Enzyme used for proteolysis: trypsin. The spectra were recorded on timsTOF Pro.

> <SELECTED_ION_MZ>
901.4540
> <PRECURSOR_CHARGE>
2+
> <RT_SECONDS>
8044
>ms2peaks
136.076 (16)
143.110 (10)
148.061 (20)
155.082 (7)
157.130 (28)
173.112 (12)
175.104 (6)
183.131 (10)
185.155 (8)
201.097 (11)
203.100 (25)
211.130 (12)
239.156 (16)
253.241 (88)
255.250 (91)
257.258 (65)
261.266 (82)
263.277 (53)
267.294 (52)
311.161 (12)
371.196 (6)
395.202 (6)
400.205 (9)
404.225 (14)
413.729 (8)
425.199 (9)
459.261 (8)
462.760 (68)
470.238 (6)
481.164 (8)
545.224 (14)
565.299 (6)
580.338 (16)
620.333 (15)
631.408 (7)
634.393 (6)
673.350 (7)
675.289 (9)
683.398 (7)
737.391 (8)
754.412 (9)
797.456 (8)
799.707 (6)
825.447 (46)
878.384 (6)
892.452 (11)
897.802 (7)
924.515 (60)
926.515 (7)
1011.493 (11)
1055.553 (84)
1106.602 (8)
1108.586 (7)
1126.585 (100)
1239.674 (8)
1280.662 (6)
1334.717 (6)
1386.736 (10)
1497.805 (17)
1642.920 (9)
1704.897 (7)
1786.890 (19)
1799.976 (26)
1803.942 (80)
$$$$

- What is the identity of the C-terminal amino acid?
  E, that is, glutamate.

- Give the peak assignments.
  148.061 [y1]; 878.384 [y8]; 580.338 [b2]; 754.412 [b4]; 825.447 [b5]; 924.515 [b6]; 1055.553 [b7]; 1126.585 [b8]; 1239.674 [b9]; 545.224 [y5-H2O]; 737.391 [b4-NH3]; 1108.586 [b8-H2O]; 892.452 [prec-H2O 2+]; 371.196 [LQE internal]

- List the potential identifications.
  [TMTpro]-FQSSAVMALQEASE
Confidence: 0.99

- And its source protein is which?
  Uncharacterized protein LOC100757491 (LOC100757491, A0A9J7F7N1), residues 85 to 98; it is shared, with other genes numbering 2.

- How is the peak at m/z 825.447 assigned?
  The peak at m/z 825.447 is the ion b5, which here means the first 5 residues (FQSSA), charge 1+.